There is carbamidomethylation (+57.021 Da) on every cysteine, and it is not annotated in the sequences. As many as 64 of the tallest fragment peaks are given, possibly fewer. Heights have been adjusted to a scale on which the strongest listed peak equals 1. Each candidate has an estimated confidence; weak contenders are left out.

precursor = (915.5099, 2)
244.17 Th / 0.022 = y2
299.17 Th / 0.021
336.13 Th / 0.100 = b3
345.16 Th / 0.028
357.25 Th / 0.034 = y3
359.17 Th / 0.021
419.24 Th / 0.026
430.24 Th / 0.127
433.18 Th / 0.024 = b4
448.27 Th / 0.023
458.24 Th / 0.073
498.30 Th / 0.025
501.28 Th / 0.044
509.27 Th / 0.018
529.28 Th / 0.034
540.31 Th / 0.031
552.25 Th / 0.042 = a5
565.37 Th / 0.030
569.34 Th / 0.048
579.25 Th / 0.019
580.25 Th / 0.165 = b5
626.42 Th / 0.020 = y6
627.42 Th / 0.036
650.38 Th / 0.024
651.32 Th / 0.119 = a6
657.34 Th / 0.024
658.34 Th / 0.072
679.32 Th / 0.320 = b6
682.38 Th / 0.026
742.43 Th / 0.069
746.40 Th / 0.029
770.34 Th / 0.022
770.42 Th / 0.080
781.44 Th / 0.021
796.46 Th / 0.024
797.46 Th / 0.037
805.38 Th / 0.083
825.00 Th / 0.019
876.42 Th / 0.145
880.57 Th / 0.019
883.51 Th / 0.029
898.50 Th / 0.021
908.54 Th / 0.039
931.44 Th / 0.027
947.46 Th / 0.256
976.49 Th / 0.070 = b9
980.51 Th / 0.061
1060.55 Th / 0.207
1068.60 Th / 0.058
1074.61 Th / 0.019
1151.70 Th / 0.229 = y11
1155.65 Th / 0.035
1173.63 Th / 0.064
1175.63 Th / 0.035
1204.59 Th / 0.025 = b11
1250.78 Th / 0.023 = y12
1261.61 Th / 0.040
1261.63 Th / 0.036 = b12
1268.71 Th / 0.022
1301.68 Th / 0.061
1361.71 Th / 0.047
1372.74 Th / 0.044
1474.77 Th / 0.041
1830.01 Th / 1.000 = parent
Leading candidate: (pyro)-QSHPFVPTVLDGVLLPK
Est. probability: 0.99
Modifications: cyclisation to pyroglutamate on the N-terminus; Molecular formula: C87H136N20O23; Error: -1.9 ppm; Explained intensity: 48%; Protein: Carboxylesterase 1E (Ces1e, Q64176); Location: 314-330; Observed mass: 1829.005 Da; Order not shown by the fragments: Q1-H3, P7-V9, L10-D11, V13-L14, P16-K17

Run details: Species of origin: Mus musculus. Conditions of this sample: material: sperm from caudal epididymis; time: 8 weeks old; multiplexed genotypes: Tmem232 knockout and wild type. Peptides were produced with trypsin as the protease. MS/MS acquired on timsTOF Pro. Fragments with a clear isotope pattern were recalculated as singly charged ions.